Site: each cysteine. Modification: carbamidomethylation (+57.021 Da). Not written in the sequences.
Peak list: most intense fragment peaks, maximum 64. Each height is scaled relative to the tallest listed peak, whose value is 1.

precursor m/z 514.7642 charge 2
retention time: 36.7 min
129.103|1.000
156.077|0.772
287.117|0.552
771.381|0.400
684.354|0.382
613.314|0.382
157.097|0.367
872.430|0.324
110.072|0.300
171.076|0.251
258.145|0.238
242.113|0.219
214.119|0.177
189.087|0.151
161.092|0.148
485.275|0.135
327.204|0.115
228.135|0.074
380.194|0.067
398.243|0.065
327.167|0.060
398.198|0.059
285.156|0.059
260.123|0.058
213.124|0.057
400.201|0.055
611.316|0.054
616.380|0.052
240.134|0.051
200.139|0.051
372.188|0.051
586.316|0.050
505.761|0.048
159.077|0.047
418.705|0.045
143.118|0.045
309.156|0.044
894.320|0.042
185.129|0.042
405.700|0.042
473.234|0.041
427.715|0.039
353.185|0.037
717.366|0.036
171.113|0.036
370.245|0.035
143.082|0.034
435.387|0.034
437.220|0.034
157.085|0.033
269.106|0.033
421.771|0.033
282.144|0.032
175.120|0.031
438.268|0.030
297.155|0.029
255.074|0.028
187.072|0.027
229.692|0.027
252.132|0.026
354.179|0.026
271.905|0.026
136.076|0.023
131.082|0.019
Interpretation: GVTSAVNIMH, 0.99
Mods: none
Monoisotopic mass: 1027.5121 Da
Precursor error: +1.7 ppm
Matched intensity: 84%
Protein: Conserved oligomeric Golgi complex subunit 4 (COG4, Q9H9E3)
Species: Homo sapiens
Annotation:
110.072 → imm H
129.103 → a2
131.082 → int. SA-CO
143.118 → int. AV-CO
156.077 → y1
157.097 → b2
159.077 → int. SA
161.092 → int. TS-CO
171.076 → int. TS-H2O
171.113 → int. AV
189.087 → int. TS
200.139 → int. NI-CO
214.119 → int. VN
228.135 → int. NI
240.134 → b3-H2O
242.113 → int. TSA-H2O
258.145 → b3
260.123 → int. TSA
269.106 → y2-H2O
285.156 → int. AVN
287.117 → y2
327.167 → b4-H2O
327.204 → int. VNI
372.188 → int. SAVN
398.243 → int. AVNI
400.201 → y3
427.715 → y8-H2O++
505.761 → p-H2O++
611.316 → b7-H2O
613.314 → y5
684.354 → y6
771.381 → y7
872.430 → y8

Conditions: Source organism: Homo sapiens. The data were collected using HCD fragmentation.